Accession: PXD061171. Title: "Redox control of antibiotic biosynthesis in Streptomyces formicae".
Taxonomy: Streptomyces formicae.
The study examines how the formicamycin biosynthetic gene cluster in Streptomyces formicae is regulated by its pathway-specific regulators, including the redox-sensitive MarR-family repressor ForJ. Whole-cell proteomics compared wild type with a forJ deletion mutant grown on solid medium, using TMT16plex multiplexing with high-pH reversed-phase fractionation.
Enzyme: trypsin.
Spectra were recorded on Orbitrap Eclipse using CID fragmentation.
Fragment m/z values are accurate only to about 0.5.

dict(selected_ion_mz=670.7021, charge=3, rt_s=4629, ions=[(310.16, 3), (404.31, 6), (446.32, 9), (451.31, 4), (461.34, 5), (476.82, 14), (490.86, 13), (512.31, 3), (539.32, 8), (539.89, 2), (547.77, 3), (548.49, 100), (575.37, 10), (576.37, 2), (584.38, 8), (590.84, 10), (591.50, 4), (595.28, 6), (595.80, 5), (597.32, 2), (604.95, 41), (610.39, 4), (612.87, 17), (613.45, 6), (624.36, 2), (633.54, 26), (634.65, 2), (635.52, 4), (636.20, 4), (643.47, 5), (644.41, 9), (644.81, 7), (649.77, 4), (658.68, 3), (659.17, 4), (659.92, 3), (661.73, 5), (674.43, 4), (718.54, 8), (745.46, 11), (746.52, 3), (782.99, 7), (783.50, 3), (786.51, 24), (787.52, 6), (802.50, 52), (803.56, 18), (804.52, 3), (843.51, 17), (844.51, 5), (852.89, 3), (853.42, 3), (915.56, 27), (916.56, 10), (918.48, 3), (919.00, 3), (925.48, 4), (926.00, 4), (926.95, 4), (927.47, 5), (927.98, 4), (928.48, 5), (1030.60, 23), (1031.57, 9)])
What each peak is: y4 = 446.32, y5 = 575.37, y6 = 674.43, y7 = 745.46, y8 = 802.50, y9 = 915.56, y10 = 1030.60, y11 2+ = 584.38, y12 2+ = 612.87, b1 = 404.31, b2 = 461.34, b5 = 786.51, b6 = 843.51, b7 2+ = 490.86, b8 2+ = 548.49, b9 2+ = 604.95, b10 2+ = 633.54, b12 2+ = 718.54, b13 2+ = 782.99, y5 iso1 = 576.37, y7 iso1 = 746.52, b5 iso1 = 787.52, y8 iso1 = 803.56, b6 iso1 = 844.51, y9 iso1 = 916.56, y10 iso1 = 1031.57
Sequences that fit: {"(+304.21)-VGPIDGHDIGAVESALR": 0.99}
Explained intensity: 73%; Cleavages seen: 11 of 16; From protein: 1-deoxy-D-xylulose-5-phosphate synthase (dxs, A0A291QKB6); Taxon: Streptomyces formicae